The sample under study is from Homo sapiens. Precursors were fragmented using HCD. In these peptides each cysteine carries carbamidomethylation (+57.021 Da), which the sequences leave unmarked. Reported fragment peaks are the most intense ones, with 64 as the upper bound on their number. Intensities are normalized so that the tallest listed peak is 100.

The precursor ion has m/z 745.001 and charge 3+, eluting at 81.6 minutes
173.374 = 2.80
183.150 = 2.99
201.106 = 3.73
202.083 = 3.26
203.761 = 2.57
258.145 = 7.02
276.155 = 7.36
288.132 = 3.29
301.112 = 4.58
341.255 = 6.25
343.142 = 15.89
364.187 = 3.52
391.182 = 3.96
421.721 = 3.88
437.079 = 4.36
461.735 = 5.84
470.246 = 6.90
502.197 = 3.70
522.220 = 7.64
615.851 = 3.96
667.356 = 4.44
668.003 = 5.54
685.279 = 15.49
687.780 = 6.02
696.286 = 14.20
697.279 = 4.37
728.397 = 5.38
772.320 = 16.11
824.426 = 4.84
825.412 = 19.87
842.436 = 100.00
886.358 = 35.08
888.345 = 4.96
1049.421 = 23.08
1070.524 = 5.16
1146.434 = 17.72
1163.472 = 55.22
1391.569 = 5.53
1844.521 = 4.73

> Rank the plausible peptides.
KLVGGGESNPMNYNSYMDEK (99%)

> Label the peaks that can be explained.
202.083 (int. SN); 258.145 (y2-H2O); 276.155 (y2); 301.112 (int. GGGE); 341.255 (b3); 343.142 (y5++); 391.182 (y3); 421.721 (b9++); 461.735 (b10-NH3++); 470.246 (b10++); 522.220 (y4); 685.279 (y5); 687.780 (y11-NH3++); 696.286 (y11++); 728.397 (b8); 772.320 (y6); 824.426 (b9-H2O); 825.412 (b9-NH3); 842.436 (b9); 886.358 (y7); 1049.421 (y8); 1070.524 (b11); 1146.434 (y9-NH3); 1163.472 (y9); 1391.569 (y11)

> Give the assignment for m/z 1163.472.
That peak, m/z 1163.472, is y9: the last 9 residues (NYNSYMDEK), charge 1+.

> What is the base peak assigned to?
m/z 842.436 corresponds to b9, i.e. the first 9 residues (KLVGGGESN), charge 1+.

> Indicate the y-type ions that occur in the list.
y2, y3, y4, y5, y6, y7, y8, y9 and y11.